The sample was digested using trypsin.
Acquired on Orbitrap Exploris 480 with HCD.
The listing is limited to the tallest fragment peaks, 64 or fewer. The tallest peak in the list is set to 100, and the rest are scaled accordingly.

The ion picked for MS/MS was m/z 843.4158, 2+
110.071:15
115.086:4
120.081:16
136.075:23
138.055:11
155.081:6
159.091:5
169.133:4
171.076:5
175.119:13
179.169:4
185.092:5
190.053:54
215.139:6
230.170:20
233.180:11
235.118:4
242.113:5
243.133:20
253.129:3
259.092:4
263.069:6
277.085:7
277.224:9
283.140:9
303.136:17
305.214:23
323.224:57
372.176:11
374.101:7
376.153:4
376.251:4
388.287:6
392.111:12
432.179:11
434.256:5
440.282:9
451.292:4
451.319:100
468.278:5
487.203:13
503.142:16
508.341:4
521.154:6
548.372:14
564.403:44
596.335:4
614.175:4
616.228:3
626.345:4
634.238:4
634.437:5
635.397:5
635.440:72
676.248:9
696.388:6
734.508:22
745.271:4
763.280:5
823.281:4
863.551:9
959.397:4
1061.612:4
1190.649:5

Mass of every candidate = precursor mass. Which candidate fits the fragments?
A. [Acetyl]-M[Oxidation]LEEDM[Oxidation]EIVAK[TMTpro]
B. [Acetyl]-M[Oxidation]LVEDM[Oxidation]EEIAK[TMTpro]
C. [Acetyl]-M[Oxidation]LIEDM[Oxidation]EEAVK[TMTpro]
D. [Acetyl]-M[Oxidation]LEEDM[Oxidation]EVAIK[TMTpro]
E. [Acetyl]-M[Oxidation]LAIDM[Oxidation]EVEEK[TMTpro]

Pick D, [Acetyl]-M[Oxidation]LEEDM[Oxidation]EVAIK[TMTpro]. Matching the b and y ions to the spectrum gives 8 for A, 4 for B, 3 for C, 10 for D and 3 for E.

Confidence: firm
Ions assigned: y1 at 451.319, y3 at 635.440, b1 at 190.053, y2 at 564.403, tag ion at 305.214, y4 at 734.508, internal LE at 243.133, b2 at 303.136, internal LEED at 487.203, internal EDM[Oxidation] at 392.111, internal LEE at 372.176, b3 at 432.179, y5 at 863.551, b5 at 676.248, internal M[Oxidation]E at 277.085, internal EDM[Oxidation]-H2O at 374.101, internal EEDM[Oxidation] at 521.154, internal DM[Oxidation] at 263.069, internal LE-CO at 215.139, y8-CH4SO at 1190.649, y7-CH4SO at 1061.612, b6 at 823.281, internal EE at 259.092, internal M[Oxidation]EV at 376.153